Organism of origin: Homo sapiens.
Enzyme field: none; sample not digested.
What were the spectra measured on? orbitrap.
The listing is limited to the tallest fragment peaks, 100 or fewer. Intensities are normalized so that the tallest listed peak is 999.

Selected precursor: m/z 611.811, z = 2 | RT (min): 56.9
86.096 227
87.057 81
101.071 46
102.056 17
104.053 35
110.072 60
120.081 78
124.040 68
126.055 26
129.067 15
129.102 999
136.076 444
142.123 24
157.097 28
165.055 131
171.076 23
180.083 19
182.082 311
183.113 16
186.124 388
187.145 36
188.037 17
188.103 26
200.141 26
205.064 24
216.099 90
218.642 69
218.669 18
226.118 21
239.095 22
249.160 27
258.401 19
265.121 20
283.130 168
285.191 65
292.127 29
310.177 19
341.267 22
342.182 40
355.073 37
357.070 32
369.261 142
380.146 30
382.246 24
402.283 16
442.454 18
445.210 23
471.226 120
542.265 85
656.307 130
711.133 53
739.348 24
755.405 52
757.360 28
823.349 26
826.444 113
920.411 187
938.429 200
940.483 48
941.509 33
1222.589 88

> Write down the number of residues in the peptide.
Length: 11 residues.

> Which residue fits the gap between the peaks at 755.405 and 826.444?
The spacing comes out at 71.039. That corresponds to alanine (A), residue mass 71.037.

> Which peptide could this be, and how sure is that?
{"VGKPPFEANTY": "almost certain"}

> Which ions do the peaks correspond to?
182.082	y1
283.130	y2
938.429	y8
157.097	b2
285.191	b3
382.246	b4
755.405	b7
826.444	b8
940.483	b9
265.121	y2-H2O
380.146	y3-NH3
823.349	y7-H2O
920.411	y8-H2O
129.102	a2
186.124	GK internal
188.103	NT-CO internal
216.099	NT internal
342.182	PPF internal
445.210	PFEA internal
471.226	PPFE internal
542.265	PPFEA internal
656.307	PPFEAN internal
87.057	immonium N
102.056	immonium E
120.081	immonium F
136.076	immonium Y

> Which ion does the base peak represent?
What appears at m/z 129.102 is a2, namely the first 2 residues (VG), charge 1+, minus CO.

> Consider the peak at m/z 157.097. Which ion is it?
m/z 157.097 is identified as b2, representing the first 2 residues (VG), charge 1+.